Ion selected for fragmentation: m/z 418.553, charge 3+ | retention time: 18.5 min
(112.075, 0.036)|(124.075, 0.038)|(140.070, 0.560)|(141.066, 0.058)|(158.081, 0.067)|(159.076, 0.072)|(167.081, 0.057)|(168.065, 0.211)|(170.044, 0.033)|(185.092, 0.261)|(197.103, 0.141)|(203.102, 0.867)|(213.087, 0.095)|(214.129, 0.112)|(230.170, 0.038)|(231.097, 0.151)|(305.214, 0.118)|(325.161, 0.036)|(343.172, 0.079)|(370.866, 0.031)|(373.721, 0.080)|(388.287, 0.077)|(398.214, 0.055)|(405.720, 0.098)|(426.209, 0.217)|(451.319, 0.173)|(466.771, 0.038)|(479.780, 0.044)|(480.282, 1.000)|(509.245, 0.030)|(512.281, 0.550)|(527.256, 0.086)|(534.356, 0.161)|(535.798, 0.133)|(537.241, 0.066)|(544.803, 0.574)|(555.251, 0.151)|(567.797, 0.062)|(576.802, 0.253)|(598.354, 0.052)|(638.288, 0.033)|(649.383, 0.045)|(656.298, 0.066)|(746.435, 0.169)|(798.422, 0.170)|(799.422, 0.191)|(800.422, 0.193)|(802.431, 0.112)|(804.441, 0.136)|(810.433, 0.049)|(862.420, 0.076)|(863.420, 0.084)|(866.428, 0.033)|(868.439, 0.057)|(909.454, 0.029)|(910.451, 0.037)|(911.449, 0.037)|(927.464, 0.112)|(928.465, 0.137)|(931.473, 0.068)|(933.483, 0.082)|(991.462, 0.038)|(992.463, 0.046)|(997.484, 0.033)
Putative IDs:
* TEGRPDM[Oxidation]K[TMTpro] - 99%
Explained intensity: 55%
Bond coverage: 5 of 7
Organism: Homo sapiens
Neutral mass: 1252.637 Da
Order not shown by the fragments: G3-R4, P5-D6
Fragment ions:
a2: 203.10
b2-H2O: 213.09
b2: 231.10
whole tag: 305.21
internal-EGR-H2O: 325.16
internal-EGR: 343.17
y4-CH4SO++: 373.72
y4++: 405.72
b4-H2O: 426.21
y1: 451.32
y6-CH4SO++: 480.28
y6++: 512.28
y2-CH4SO: 534.36
y7-CH4SO++: 544.80
y7-H2O++: 567.80
y7++: 576.80
y2: 598.35
b6-H2O: 638.29
y3-CH4SO: 649.38
b6: 656.30
y4-CH4SO: 746.44
y4: 810.43

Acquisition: The sample was taken from Homo sapiens. Cleavage enzyme: trypsin. MS/MS on Orbitrap Exploris 480, fragmentation by HCD.